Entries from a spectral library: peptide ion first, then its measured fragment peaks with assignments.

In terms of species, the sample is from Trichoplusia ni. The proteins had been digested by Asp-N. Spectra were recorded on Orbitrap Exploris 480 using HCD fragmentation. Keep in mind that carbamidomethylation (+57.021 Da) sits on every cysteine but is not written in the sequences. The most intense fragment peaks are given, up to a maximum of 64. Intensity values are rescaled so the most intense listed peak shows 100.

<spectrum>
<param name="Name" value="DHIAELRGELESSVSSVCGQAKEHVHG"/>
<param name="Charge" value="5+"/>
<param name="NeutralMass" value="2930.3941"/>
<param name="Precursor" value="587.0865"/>
<mass_to_charge>698.325 253.093 710.349 213.098 654.812 561.759 675.839 129.102 666.830 568.299 366.177 567.800 632.322 701.344 611.294 133.043 256.130 511.257 766.021 719.354 257.179 159.113 612.386 962.479 779.799 898.458 654.871 655.031 638.352 698.759 751.815 1183.551 744.915 120.081 187.108 910.417 824.929 955.079 542.276 794.891 675.315 734.403 738.348 834.016 654.855 481.744 166.087 212.339 836.251 556.829 136.076 611.349 448.221 2269.426 778.408 718.274 695.953 2597.729 1168.601 706.693 688.806 225.098 629.287 340.668</mass_to_charge>
<i>100 71 68 48 48 47 45 42 39 37 36 35 32 30 29 23 23 22 21 20 19 17 16 16 16 16 15 15 15 14 13 13 13 12 12 12 11 11 11 11 11 11 11 11 11 10 10 10 10 10 10 9 9 9 9 9 9 9 9 9 8 8 8 8</i>
<ann>"y13++" "b2" "b13-H2O++" "y2" "y12++" "y10++" "b12++" "" "b12-H2O++" "b10++ M+1" "b3" "b10++" "b11++" "" "y11++" "Imm-C(cam)" "" "b9++" "" "b13++" "" "internal-SV-CO" "" "y9" "" "" "" "" "" "" "" "" "" "" "internal-SV" "" "" "" "" "" "" "" "" "" "" "y9++" "" "" "" "" "" "" "" "" "" "" "" "" "" "" "" "a2" "" ""</ann>
</spectrum>
Confidence: 0.99

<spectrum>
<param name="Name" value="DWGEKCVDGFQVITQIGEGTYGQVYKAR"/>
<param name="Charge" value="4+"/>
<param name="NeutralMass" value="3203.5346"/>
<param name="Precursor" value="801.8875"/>
<mass_to_charge>664.833 120.081 1328.659 835.929 721.376 821.464 892.472 230.113 129.103 1047.420 274.118 1142.596 776.898 537.313 984.530 571.802 1441.748 136.076 1195.494 942.009 343.199 1194.496 302.114 661.780 990.404 374.252 776.404 201.124 636.383 147.077 785.906 875.368 175.119 711.315 213.160 187.072 597.748 1021.441 159.092 1271.639 1421.627 177.103 785.406 1006.540 1322.548 866.774 130.050 584.253 518.271 229.119 883.963 200.139 790.079 212.103 606.765 575.248 793.412 835.375 861.440 574.746 325.187 1068.505 864.696 1071.999</mass_to_charge>
<i>100 95 79 76 71 60 54 51 47 44 44 42 40 38 37 35 33 30 28 27 27 26 26 25 23 22 20 20 20 20 19 18 18 18 18 18 17 17 17 15 15 15 15 15 14 14 14 14 14 14 13 13 12 12 12 12 12 12 12 12 12 12 11 11</i>
<ann>"y12++" "Imm-F" "y12" "y15++" "y13++" "y7" "y16++" "internal-TQ" "" "b9" "a2" "y10" "y14-NH3++" "y4" "y8" "y10++" "y13" "Imm-Y" "b10 M+1" "y17++" "internal-ITQ" "b10" "b2" "b11++" "b8" "y3" "y14-H2O++" "" "y5" "" "y14++ M+1" "b7" "y1" "b12++" "internal-VI" "internal-GE" "b10++" "" "Imm-W" "y11" "b12" "" "y14++" "" "b11" "" "" "" "" "" "y16-NH3++" "internal-KA" "" "internal-TQ-H2O" "" "" "" "" "" "" "internal-ITQ-H2O" "" "" ""</ann>
</spectrum>
Confidence: 0.99

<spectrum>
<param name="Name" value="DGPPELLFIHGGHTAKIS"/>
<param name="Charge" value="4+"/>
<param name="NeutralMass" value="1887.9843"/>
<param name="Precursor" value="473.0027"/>
<mass_to_charge>129.102 227.103 313.631 120.081 199.107 224.103 401.719 145.061 454.243 505.957 340.188 697.401 219.135 127.087 345.178 467.927 540.636 600.339 505.622 550.325 531.794 127.051 588.336 233.165 173.056 437.240 665.375 761.922 628.336 453.269 907.479 510.785 200.139 496.958 640.858 389.882 429.991 770.418 635.875 584.316 251.151 641.851 499.620 215.140 252.098 257.847 425.282 425.995 698.208 522.327 392.717 122.150 534.278 364.512 687.261 603.303 500.613 163.411 354.125 120.238 240.500</mass_to_charge>
<i>100 67 64 62 57 48 43 36 35 34 33 31 29 29 27 27 25 24 23 22 20 20 19 18 18 17 17 17 16 16 16 15 15 15 14 14 14 13 13 13 12 12 12 12 12 12 11 11 11 11 11 11 10 10 10 10 10 10 10 10 9</i>
<ann>"" "" "" "Imm-F" "" "" "" "a2" "y9++" "" "internal-PEL" "y13++" "y2" "" "" "" "y15+++" "internal-PELLF" "" "internal-PPELL" "" "" "" "" "b2" "internal-PPEL" "" "y14++" "" "internal-PELL" "y9" "y10++" "" "" "y12++" "y11+++" "y16++++" "y8" "" "y11++" "" "" "" "" "b3-H2O" "" "" "" "" "" "" "" "" "" "" "" "" "" "" "" ""</ann>
</spectrum>
Confidence: 0.99